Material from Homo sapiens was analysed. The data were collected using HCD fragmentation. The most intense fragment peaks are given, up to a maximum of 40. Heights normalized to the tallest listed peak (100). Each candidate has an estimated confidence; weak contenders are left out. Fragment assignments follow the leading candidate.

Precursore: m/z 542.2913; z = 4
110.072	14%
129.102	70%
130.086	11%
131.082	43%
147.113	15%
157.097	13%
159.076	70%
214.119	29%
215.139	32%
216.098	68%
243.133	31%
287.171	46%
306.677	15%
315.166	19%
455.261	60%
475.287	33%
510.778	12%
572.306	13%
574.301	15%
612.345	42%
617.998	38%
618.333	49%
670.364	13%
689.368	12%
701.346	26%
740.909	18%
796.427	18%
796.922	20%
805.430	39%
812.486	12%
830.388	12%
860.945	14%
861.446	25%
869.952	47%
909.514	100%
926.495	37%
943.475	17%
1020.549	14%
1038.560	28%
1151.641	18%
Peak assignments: y1 147.11, y4 475.29, y5 612.35, y5^2 306.68, y8 909.51, y8^2 455.26, y9 1038.56, y10 1151.64, y13^2 740.91, y14^2 805.43, y15^2 869.95, y16^2 926.50, y16^3 618.00, b2 159.08, b3 216.10, b4 315.17, y1-H2O 129.10, y1-NH3 130.09, y9-H2O 1020.55, y9-H2O^2 510.78, y14-H2O^2 796.43, y14-NH3^2 796.92, y15-H2O^2 860.95, y15-NH3^2 861.45, a2 131.08, a4 287.17, int(GV) 157.10, int(GGV) 214.12, int(LE-CO) 215.14, int(LE) 243.13, immonium H 110.07, y16^3 M+1 618.33
Suggested sequence: TGGVLEESNKIEPSLHSLQK (99%)
Calculated mass: 2165.1328 Da
Explained intensity: 90%
Protein: Protein-lysine methyltransferase METTL21C (METTL21C, Q5VZV1)
Protein positions: 38-57
Taxon: Homo sapiens
Order taken from the database: T1-G2, S8-K10, P13-L15, S17-Q19